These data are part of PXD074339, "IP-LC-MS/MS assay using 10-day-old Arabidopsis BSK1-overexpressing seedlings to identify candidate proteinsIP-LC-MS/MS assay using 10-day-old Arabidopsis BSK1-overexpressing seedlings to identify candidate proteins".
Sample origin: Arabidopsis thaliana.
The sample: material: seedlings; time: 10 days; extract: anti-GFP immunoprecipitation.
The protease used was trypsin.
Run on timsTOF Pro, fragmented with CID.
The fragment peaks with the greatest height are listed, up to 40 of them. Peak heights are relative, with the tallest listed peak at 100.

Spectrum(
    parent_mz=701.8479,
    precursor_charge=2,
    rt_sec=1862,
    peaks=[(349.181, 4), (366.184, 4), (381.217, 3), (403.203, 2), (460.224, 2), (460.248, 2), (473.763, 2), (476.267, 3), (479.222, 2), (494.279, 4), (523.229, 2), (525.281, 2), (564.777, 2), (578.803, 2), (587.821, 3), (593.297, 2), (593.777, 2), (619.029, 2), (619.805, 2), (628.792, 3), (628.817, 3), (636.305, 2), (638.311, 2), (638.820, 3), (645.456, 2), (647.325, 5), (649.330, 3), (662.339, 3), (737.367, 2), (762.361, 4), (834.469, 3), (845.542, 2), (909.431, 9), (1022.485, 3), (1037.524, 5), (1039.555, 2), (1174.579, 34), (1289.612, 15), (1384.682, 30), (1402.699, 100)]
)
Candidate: IDHKFDLMYAK and a sodium ion in place of a proton (+21.982 Da), position not fixed by the fragments
Assignment confidence: probable, 90%
Measured neutral mass: 1401.681 Da
Peak assignments:
| m/z | ion |
|---|---|
| 381.217 | y3 |
| 762.361 | y6 |
| 909.431 | y7 |
| 1037.524 | y8 |
| 1174.579 | y9 |
| 1289.612 | y10 |
| 366.184 | b3 |
| 494.279 | b4 |
| 1022.485 | b8 |
| 628.792 | b10²⁺ |
| 636.305 | y10-H2O²⁺ |
| 476.267 | b4-H2O |
| 619.805 | b10-H2O²⁺ |
| 1402.699 | precursor |